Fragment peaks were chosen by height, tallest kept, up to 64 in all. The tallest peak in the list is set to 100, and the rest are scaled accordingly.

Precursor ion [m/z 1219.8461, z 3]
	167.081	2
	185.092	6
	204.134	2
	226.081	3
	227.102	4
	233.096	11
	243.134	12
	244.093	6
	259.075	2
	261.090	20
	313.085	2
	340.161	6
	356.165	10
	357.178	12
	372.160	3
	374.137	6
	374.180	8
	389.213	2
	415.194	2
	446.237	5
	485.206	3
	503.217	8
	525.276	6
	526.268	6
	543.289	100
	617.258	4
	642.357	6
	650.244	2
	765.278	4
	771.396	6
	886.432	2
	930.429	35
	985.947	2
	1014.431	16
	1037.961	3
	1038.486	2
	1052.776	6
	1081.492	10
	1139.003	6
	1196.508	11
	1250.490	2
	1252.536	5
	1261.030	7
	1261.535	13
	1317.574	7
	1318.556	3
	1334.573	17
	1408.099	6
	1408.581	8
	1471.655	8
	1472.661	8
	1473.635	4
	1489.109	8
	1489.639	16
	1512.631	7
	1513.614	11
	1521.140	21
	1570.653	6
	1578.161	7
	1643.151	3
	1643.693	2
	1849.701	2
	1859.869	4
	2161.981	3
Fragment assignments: 204.134 (y2), 226.081 (int EN-H2O), 227.102 (int PE), 233.096 (a2), 243.134 (int LE), 244.093 (int EN), 261.090 (b2), 340.161 (int PGGQ), 356.165 (b3-H2O), 357.178 (int LEN), 374.137 (int PEM(+15.99)), 374.180 (b3), 389.213 (y4), 446.237 (y5), 485.206 (b4-H2O), 503.217 (b4), 526.268 (y6-NH3), 543.289 (y6), 617.258 (b5), 642.357 (y7), 765.278 (int PEM(+15.99)FED), 771.396 (y8), 886.432 (y9), 930.429 (y19++), 985.947 (y20-NH3++), 1037.961 (y21++), 1081.492 (y22++), 1139.003 (y23++), 1196.508 (y24++), 1252.536 (y25-NH3++), 1261.030 (y25++), 1261.535 (y25++ iso1), 1334.573 (y26++), 1408.099 (y27++), 1471.655 (y15), 1472.661 (y15 iso1), 1512.631 (y29-NH3++), 1521.140 (y29++), 1578.161 (y30++), 1859.869 (y19), 2161.981 (y22)
Proposed sequence: EMLENPEM(+15.99)FEDDSSQPGPHPNASSEDEVPGGQGK
Confidence in the match: secure
Modifications: oxidation on M8
Elemental formula: C150H225N41O62S2
Calculated mass: 3656.5155 Da
Matched intensity: 77%
Cleavages seen: 20 of 33
Protein: Retinoic acid receptor gamma (RARG, P13631)
Position in protein: 414-447
Species: Homo sapiens

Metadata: Sample source (organism): Homo sapiens. The digest was prepared with trypsin. Fragment ions were generated by HCD.